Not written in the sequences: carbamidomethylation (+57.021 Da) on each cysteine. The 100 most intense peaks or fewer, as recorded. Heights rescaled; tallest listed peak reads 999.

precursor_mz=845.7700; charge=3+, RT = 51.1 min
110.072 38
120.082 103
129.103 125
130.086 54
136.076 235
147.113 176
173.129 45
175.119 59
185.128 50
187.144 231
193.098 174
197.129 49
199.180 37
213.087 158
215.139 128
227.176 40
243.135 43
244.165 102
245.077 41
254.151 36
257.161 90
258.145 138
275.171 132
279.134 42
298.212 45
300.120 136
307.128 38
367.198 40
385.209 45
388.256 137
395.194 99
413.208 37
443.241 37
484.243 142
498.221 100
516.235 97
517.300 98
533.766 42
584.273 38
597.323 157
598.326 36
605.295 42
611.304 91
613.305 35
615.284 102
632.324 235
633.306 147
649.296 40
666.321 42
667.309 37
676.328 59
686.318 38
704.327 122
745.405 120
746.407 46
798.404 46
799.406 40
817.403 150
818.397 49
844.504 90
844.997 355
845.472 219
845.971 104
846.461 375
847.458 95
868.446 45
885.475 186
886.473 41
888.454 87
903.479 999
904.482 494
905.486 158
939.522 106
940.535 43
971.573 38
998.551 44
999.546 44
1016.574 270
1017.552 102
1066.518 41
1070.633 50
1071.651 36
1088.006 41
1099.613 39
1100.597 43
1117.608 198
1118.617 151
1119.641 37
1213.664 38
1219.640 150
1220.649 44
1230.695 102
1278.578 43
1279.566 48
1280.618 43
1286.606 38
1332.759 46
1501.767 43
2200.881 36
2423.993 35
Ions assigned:
* 147.113 = y1
* 275.171 = y2
* 388.256 = y3
* 517.300 = y4
* 632.324 = y5
* 745.405 = y6
* 903.479 = y8
* 1016.574 = y9
* 1117.608 = y10
* 1230.695 = y11
* 704.327 = b7
* 817.403 = b8
* 888.454 = b9
* 129.103 = y1-18
* 130.086 = y1-17
* 257.161 = y2-18
* 258.145 = y2-17
* 885.475 = y8-18
* 443.241 = y8-18^2+
* 998.551 = y9-18
* 1099.613 = y10-18
* 1100.597 = y10-17
* 1213.664 = y11-17
* 615.284 = b6-18
* 686.318 = b7-18
* 1286.606 = b13-18
* 193.098 = a2
* 676.328 = a7
* 185.128 = LA internal
* 187.144 = TL-28 internal
* 197.129 = TL-18 internal
* 213.087 = PD internal
* 215.139 = TL internal
* 243.135 = EI internal
* 245.077 = DE internal
* 298.212 = LAL internal
* 300.120 = PDS internal
* 484.243 = PDSLA internal
* 597.323 = PDSLAL internal
* 136.076 = Imm-Y
* 598.326 = PDSLAL internal 13C
* 746.407 = y6 13C
* 886.473 = y8-18 13C
* 904.482 = y8 13C
* 905.486 = y8 13C2
* 999.546 = y9-18 13C
* 1118.617 = y10 13C
Candidates, best first:
#1 GYPDSLALANNSTLTIGTIDEIQK via the M+1 peak [65%]
#2 GYPDSLALANN[+0.9840]STLTIGTIDEIQK [10%]
#3 GYPDSLALAN[+0.9840]NSTLTIGTIDEIQK [10%]
From protein: DNA damage-binding protein 1 (DDB1, Q16531); Species: Homo sapiens; Observed mass: 2534.288 Da (M+1 peak)

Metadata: In terms of species, the sample is from Homo sapiens. How were the ions fragmented? By HCD.